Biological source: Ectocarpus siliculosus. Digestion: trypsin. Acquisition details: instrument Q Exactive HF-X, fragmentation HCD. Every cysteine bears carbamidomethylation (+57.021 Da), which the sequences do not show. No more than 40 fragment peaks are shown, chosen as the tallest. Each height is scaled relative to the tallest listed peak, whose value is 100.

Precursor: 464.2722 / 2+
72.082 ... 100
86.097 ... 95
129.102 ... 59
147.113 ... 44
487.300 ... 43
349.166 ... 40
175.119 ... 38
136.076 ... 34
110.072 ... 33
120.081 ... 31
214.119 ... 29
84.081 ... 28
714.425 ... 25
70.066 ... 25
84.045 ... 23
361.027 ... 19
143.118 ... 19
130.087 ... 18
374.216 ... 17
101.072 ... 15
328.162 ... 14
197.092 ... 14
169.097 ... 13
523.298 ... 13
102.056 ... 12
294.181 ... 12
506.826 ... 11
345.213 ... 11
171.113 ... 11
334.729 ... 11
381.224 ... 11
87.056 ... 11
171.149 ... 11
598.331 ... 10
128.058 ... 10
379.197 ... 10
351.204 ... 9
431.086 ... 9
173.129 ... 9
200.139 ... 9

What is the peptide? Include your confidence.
{"VNNILQAR": "near certain, 98%"}

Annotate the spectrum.
72.082: V immonium; 84.045: Q-NH3 immonium; 86.097: L/I immonium; 87.056: N immonium; 101.072: Q immonium; 175.119: y1; 197.092: b2-NH3; 214.119: b2; 328.162: b3; 374.216: y3; 487.300: y4; 714.425: y6

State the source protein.
peptidylprolyl isomerase (FKB5, D7FR20), residues 115 to 122.

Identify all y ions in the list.
y1, y3, y4 and y6.

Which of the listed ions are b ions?
b2 and b3.

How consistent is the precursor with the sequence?
Since the calculated m/z is 464.2722, the error works out to +0.1 ppm.